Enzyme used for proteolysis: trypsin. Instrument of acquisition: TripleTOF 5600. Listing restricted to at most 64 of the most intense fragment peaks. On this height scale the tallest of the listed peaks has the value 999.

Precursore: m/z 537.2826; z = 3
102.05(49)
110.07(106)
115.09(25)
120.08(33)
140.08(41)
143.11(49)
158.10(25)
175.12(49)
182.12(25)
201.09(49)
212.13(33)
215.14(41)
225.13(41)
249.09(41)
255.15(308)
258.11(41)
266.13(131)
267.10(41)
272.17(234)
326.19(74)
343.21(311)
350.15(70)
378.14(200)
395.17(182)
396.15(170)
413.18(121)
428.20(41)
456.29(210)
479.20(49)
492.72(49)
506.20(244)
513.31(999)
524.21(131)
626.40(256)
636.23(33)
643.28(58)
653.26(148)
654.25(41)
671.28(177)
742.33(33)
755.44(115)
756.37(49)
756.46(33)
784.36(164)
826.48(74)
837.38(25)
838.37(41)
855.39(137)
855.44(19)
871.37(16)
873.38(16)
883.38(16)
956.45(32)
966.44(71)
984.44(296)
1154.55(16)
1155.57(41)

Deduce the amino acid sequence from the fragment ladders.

The precursor ion at m/z 537.2826 carries charge 3+, so its neutral mass is 1608.826 Da.

y series, reading in from the C-terminus, initial value water plus a proton (19.018):
y1 175.12: +156.10 = R
y2 272.17: +97.05 = P
y3 343.21: +71.04 = A
y4 456.29: +113.08 = L/I
y5 513.31: +57.02 = G
y6 626.40: +113.09 = L/I
y7 755.44: +129.04 = E
y8 826.48: +71.04 = A
Remainder from the last y ion to MH+: 783.35 = a gap, not read here

b ladder as read from the N-terminus, with a proton (1.007) as the base:
b? 396.15: +395.14 = a gap, not read here
b? 524.21: +128.06 = Q
b? 671.28: +147.07 = F
b? 784.36: +113.08 = L/I
b? 855.39: +71.03 = A
b? 984.44: +129.05 = E
b? 1154.55: +170.11 = possibly A + V, or G + L/I (order not shown)

Partial sequence: [395.14 Da]QFLAELGLAPR. L stands for leucine or isoleucine, which have the same mass.

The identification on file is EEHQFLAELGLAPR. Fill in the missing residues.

EEH accounts for the 395.14 gap (calc. 395.144).
Total: 1608.826 Da calculated, 1608.826 Da from the precursor.

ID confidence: 99%
Fragment assignments:
ion	m/z
y1 +R	175.12
y2 +P	272.17
y3 +A	343.21
y4 +L	456.29
y5 +G	513.31
y6 +L	626.40
y7 +E	755.44
y8 +A	826.48
b3 +EEH	396.15
b4 +Q	524.21
b5 +F	671.28
b6 +L	784.36
b7 +A	855.39
b7^2	428.20
b8 +E	984.44
b8^2	492.72
b10 +LG	1154.55
y2-NH3	255.15
b3-H2O	378.14
b4-H2O	506.20
b5-H2O	653.26
b5-NH3	654.25
b7-H2O	837.38
b7-NH3	838.37
b8-H2O	966.44
a1	102.05
a5	643.28
a6	756.37
a8	956.45
internal-HQ	266.13
immonium H	110.07
immonium F	120.08